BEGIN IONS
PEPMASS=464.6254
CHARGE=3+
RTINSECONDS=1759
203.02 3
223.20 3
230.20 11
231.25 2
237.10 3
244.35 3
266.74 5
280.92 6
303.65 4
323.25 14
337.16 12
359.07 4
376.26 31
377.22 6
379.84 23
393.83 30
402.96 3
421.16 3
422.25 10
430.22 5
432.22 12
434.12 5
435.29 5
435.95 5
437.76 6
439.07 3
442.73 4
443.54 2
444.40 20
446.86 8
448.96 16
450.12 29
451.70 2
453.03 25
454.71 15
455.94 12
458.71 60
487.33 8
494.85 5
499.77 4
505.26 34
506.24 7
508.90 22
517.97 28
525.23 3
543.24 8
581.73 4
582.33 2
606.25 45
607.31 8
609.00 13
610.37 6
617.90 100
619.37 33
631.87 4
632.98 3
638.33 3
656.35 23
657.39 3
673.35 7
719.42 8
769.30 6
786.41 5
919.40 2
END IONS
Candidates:
  (tmt)-RSSLLTEK(tmt) (0.99)
Modifications: a TMT 6/10/11-plex tag on the N-terminus and a TMT 6/10/11-plex tag on K8 | Elemental formula: C55[13C]8H112N14[15N]2O18 | Precursor error: -0.4 ppm | Explained intensity: 39% | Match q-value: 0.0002 | Protein's organism: Homo sapiens
Fragment ions:
337.16: b4^2
376.26: y1
377.22: y1+i
393.83: b5^2
444.40: b6^2
458.71: precursor-18^3
487.33: y2-18
505.26: y2
506.24: y2+i
508.90: b7^2
543.24: b3-17
606.25: y3
607.31: y3+i
673.35: b4
719.42: y4
786.41: b5
919.40: y6

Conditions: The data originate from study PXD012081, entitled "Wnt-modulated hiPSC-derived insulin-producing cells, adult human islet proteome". The origin of the sample is Homo sapiens. The sample: run type: fraction series; material: hiPSC-derived pancreatic endocrine cells and adult pancreatic islets (mixed in TMT pool); extract: basic pH reversed-phase peptide fraction. The digestion used trypsin. Measured on Orbitrap Fusion (CID). Fragment masses are of low resolution, good to about 0.5 m/z.